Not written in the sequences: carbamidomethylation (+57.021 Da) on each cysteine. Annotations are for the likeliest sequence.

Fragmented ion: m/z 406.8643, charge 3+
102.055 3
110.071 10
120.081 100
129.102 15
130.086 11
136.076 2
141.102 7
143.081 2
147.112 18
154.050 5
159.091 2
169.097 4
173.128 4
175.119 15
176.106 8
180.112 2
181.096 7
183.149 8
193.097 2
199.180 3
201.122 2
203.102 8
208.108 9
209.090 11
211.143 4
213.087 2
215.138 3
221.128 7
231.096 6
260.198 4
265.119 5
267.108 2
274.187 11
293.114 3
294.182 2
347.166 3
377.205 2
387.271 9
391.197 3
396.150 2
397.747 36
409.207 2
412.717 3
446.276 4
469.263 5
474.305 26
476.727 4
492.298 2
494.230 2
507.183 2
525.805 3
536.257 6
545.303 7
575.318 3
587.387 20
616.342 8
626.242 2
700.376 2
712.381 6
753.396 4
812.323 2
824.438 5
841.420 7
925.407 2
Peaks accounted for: 147.112 y_1, 260.198 y_2, 446.276 y_3, 575.318 y_4, 712.381 y_5, 841.420 y_6, 536.257 y_8(2+), 129.102 y_1-H2O, 130.086 y_1-NH3, 476.727 y_7-H2O(2+), 221.128 a_2, 396.150 int(EEH), 102.055 imm. E, 110.071 imm. H, 120.081 imm. F, 159.091 imm. W
Proposed sequence: FTEEHEWLK
P(correct): 0.99
Modifications: none; Precursor mass error: -0.5 ppm; Matched intensity: 41%; Cleavages seen: 7 of 8; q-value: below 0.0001; Protein: Glycine cleavage system H protein (gcvH, A0A4R0BR04); Residues: 4-12; Species: Rhizobium leguminosarum; Neutral mass: 1217.571 Da

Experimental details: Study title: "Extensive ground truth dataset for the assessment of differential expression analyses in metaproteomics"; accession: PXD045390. Protein cleavage by trypsin. Mass spectrometer: Orbitrap Exploris 480. Fragmentation method: HCD.